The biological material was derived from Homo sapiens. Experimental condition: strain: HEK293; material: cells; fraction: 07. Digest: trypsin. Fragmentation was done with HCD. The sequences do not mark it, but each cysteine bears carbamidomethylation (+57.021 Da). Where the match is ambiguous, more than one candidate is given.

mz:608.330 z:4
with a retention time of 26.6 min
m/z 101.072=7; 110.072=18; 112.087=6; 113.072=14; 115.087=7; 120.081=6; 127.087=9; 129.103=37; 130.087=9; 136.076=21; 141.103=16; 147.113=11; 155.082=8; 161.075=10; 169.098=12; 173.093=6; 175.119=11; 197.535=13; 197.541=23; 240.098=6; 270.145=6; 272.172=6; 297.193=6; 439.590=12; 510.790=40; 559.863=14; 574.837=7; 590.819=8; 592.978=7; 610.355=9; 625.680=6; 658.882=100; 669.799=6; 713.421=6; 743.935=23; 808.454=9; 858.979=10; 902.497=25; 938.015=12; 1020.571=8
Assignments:
175.119 → y1
272.172 → y2
1020.571 → y9
510.790 → y9^2
574.837 → y10^2
610.355 → y11^2
658.882 → y12^2
439.590 → y12^3
743.935 → y14^2
808.454 → y15^2
858.979 → y16^2
902.497 → y17^2
938.015 → y18^2
625.680 → y18^3
169.098 → b2
270.145 → b3
141.103 → a2
127.087 → internal-PG-CO
155.082 → internal-PG
173.093 → internal-TA
297.193 → internal-PAK
110.072 → Imm-H
112.087 → Imm-R-NH3
Hits:
1) APTANTASTEGLPAKPGSHTLRPR, probability 99%
Modifications: none
Formula: C103H172N34O34
Calculated mass: 2429.2775 Da
Explained intensity: 64%
Species: Homo sapiens
Neutral mass: 2429.291 Da
Order not fixed by the main ion series: A1-P2, A4-T6, G11-L12, P16-R22